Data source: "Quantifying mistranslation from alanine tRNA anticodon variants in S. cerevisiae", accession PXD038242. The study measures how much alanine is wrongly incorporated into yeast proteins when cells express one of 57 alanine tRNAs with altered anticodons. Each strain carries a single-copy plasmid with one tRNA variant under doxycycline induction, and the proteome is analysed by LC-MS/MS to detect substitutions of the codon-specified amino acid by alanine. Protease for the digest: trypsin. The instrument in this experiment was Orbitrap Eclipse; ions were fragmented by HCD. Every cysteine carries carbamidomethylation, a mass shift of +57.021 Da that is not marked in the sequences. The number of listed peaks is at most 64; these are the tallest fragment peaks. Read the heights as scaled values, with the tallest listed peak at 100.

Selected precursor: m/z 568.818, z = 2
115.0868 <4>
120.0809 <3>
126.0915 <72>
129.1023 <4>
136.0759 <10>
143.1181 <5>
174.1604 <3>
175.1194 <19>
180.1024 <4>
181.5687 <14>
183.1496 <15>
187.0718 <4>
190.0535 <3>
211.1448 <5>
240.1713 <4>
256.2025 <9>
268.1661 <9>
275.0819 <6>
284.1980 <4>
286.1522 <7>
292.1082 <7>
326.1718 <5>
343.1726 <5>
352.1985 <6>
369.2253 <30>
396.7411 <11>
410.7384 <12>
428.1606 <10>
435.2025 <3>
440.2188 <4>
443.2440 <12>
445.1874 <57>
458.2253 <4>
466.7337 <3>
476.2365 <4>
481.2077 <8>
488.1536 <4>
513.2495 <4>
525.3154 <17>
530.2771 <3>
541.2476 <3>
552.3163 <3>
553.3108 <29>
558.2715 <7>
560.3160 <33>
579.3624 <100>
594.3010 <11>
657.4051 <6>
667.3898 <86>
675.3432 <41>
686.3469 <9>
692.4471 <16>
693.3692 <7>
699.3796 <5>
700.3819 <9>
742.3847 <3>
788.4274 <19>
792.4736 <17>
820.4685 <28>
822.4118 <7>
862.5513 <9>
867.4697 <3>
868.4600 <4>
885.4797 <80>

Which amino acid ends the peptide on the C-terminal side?
R (arginine).

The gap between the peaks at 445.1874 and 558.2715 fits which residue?
The gap comes to 113.0841. The residue that fits is leucine or isoleucine (L/I), residue mass 113.0841.

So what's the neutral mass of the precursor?
(m/z − 1.00728) × 2 = 1135.621 Da.

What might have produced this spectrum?
CNK(ac)IPIPPR (confidence 99%)

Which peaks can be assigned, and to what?
* 175.1194 = y1+ +R
* 369.2253 = y3+ +PP
* 579.3624 = y5+ +PI
* 692.4471 = y6+ +I
* 862.5513 = y7+ +K(ac)
* 275.0819 = b2+ +CN
* 445.1874 = b3+ +K(ac)
* 558.2715 = b4+ +I
* 352.1985 = y3-NH3+
* 428.1606 = b3-NH3+
* 541.2476 = b4-NH3+
* 530.2771 = a4+
* 126.0915 = imm. K(ac)-NH3
* 143.1181 = imm. K(ac)

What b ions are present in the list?
b2, b3 and b4.